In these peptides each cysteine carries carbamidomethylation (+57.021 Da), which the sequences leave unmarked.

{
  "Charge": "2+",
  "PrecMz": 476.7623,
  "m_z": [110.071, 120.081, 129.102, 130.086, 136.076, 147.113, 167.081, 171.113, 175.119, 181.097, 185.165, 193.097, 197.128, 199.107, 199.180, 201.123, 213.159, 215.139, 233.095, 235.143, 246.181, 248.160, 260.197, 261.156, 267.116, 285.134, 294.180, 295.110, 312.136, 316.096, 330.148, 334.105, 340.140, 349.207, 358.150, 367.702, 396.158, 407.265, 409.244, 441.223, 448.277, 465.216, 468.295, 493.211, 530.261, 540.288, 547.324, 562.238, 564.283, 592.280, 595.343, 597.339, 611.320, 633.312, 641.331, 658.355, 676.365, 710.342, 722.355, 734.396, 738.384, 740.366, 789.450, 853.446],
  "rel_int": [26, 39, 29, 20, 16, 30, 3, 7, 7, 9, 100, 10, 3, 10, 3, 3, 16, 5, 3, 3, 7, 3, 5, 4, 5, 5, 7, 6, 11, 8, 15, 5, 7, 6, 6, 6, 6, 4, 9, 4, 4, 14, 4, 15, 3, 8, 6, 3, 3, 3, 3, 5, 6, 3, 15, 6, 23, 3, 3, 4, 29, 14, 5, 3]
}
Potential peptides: {"VIEGM[+15.9949]FLK": 0.99}
Chemical formula: C44H73N9O12S; Calculated mass: 951.5099 Da; Mass error: +0.1 ppm; Explained intensity: 50%; Cleavages seen: 6 of 7; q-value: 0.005; Order not shown by the fragments: G4-M5
Annotation: [(185.165, "a2"), (120.081, "imm. F"), (147.113, "y1"), (129.102, "y1-H2O"), (676.365, "y6-CH4SO"), (130.086, "y1-NH3"), (213.159, "b2"), (465.216, "int GM[+15.9949]FL"), (740.366, "y6"), (316.096, "int EGM[+15.9949]-H2O"), (611.320, "y5"), (547.324, "y5-CH4SO"), (334.105, "int EGM[+15.9949]"), (260.197, "y2"), (789.450, "y7-CH4SO"), (407.265, "y3"), (722.355, "y6-H2O"), (853.446, "y7")]

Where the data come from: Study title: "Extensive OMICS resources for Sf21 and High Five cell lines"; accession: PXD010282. The study covers Spodoptera frugiperda and Trichoplusia ni. The sample: strain: Sf21; material: cells; extract: tryptic peptides, high pH reversed-phase prefractionated; method: MaxQuant Andromeda peak list, HCD FTMS. The sample was digested using trypsin. Fragment peaks have been charge-reduced to 1+ wherever their charge could be determined.